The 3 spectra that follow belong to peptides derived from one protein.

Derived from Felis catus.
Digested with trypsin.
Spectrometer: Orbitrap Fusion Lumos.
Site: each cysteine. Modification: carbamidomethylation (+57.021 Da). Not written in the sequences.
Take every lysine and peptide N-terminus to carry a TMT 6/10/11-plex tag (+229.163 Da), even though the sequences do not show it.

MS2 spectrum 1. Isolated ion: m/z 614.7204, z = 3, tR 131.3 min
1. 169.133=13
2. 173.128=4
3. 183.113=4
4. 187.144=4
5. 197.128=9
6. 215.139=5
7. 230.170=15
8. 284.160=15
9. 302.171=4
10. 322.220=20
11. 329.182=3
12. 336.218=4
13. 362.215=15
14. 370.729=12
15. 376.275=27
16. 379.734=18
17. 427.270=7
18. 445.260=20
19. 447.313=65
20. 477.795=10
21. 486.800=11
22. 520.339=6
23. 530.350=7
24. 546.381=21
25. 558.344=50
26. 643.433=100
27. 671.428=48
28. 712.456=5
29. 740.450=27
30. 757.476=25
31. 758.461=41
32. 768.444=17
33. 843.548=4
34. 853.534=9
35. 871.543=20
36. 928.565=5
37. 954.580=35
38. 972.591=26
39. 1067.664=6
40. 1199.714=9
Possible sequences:
#1 SQIISLTLNPVAK	99%
Peak identities: 169.133 int(PV-CO), 187.144 int(LT-CO), 197.128 int(PV), 215.139 int(LT), 230.170 cleaved tag, 284.160 int(SLT-H2O), 302.171 int(SLT), 322.220 y(4)(2+), 329.182 int(TLN), 370.729 y(5)-NH3(2+), 376.275 y(1), 427.270 y(6)-NH3(2+), 445.260 b(2), 447.313 y(2), 477.795 y(7)-NH3(2+), 530.350 a(3), 546.381 y(3), 558.344 b(3), 643.433 y(4), 671.428 b(4), 740.450 b(5)-H2O, 757.476 y(5), 758.461 b(5), 843.548 a(6), 853.534 b(6)-H2O, 871.543 b(6), 954.580 b(7)-H2O, 972.591 b(7), 1067.664 b(8)-H2O, 1199.714 b(9)

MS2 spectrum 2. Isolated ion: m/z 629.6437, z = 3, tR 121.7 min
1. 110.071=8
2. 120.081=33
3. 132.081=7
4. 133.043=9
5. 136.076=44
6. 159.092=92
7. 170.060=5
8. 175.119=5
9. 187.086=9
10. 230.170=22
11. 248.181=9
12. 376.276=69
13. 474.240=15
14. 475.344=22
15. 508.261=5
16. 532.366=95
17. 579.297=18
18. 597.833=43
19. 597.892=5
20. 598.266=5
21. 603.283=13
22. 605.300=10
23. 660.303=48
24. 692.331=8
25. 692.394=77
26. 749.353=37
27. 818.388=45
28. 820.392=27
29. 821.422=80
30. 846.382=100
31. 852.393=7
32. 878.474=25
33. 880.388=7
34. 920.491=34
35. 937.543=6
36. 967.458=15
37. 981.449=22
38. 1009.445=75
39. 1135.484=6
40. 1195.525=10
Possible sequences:
#1 EDEGWYWCGVK	99%
Peak identities: 133.043 C(cam) immonium, 136.076 Y immonium, 159.092 W immonium, 230.170 cleaved tag, 376.276 y(1), 474.240 b(2), 475.344 y(2), 532.366 y(3), 603.283 b(3), 660.303 b(4), 692.394 y(4), 818.388 a(5), 846.382 b(5), 878.474 y(5), 981.449 a(6), 1009.445 b(6), 1195.525 b(7)

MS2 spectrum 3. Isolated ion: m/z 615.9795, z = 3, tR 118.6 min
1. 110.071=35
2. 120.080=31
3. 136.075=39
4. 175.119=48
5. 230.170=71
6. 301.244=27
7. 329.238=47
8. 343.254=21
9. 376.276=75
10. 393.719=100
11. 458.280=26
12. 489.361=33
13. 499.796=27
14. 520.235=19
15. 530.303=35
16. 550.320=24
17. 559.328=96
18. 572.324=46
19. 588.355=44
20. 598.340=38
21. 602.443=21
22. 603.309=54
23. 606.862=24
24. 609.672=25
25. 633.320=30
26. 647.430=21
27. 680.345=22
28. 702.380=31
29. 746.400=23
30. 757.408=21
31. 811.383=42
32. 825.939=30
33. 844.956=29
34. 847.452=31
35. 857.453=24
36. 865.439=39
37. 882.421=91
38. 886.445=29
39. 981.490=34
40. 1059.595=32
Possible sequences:
#1 YGETMAVYVAVEER	99%
Peak identities: 136.075 Y immonium, 175.119 y(1), 230.170 cleaved tag, 603.309 y(5), 680.345 b(4), 702.380 y(6), 811.383 b(5), 865.439 y(7), 882.421 b(6), 981.490 b(7)

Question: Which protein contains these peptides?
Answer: Polymeric immunoglobulin receptor (PIGR, A0ABI7W8F2).

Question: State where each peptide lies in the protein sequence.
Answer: SQIISLTLNPVAK (523-535), EDEGWYWCGVK (536-546), YGETMAVYVAVEER (551-564).

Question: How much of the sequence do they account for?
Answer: Residue count: 38 covered of 760 total (5%).